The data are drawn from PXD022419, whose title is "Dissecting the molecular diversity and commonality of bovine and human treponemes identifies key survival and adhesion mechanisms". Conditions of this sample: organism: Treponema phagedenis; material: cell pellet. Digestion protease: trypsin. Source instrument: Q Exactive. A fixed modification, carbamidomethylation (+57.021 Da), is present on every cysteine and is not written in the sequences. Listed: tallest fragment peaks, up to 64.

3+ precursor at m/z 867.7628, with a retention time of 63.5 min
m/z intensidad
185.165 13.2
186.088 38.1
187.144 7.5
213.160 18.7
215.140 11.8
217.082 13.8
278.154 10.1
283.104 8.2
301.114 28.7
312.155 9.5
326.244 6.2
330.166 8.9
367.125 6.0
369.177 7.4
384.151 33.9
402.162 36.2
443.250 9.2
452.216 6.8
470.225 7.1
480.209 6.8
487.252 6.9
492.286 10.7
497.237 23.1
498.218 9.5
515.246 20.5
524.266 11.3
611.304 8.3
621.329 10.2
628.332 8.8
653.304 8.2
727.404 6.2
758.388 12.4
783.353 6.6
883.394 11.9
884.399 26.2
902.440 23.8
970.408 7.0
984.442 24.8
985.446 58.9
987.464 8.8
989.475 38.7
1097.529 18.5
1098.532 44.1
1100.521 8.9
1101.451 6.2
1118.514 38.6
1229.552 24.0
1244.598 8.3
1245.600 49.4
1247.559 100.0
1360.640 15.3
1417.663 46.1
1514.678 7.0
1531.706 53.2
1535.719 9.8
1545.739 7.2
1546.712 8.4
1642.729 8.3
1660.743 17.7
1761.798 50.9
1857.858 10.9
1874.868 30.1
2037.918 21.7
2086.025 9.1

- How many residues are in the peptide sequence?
  24 amino acid residues.

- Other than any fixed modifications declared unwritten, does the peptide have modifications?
  No modifications to list.

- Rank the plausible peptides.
  NADTILVLTENGIEESGSHETLMK, confident, 99%

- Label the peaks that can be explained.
  - int LV-CO, 185.165
- b2, 186.088
- int TI-CO, 187.144
- int LV, 213.160
- int TI, 215.140
- int DT, 217.082
- y2, 278.154
- b3-H2O, 283.104
- b3, 301.114
- int DTI-H2O, 312.155
- int ILV, 326.244
- int DTI, 330.166
- b4-H2O, 384.151
- b4, 402.162
- int DTIL, 443.250
- a5, 487.252
- y4, 492.286
- b5-H2O, 497.237
- b5-NH3, 498.218
- b5, 515.246
- b6-NH3, 611.304
- y5, 621.329
- b6, 628.332
- b7, 727.404
- y6, 758.388
- y8, 902.440
- y9, 989.475
- y10, 1118.514
- y11-H2O, 1229.552
- y11, 1247.559
- y12, 1360.640
- y13, 1417.663
- y14-NH3, 1514.678
- y14, 1531.706
- y15-H2O, 1642.729
- y15, 1660.743
- y16, 1761.798
- y17-NH3, 1857.858
- y17, 1874.868

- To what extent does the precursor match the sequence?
  Calculated m/z: 867.7619; error: +1.0 ppm.

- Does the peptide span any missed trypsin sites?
  No.

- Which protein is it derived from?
  Uncharacterized ABC transporter ATP-binding protein YwjA (ywjA, A0A0B7GYR9, Treponema phagedenis), residues 549 to 572 (other genes whose proteins hold it: 1).

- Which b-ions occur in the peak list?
  b2, b3, b4, b5, b6 and b7.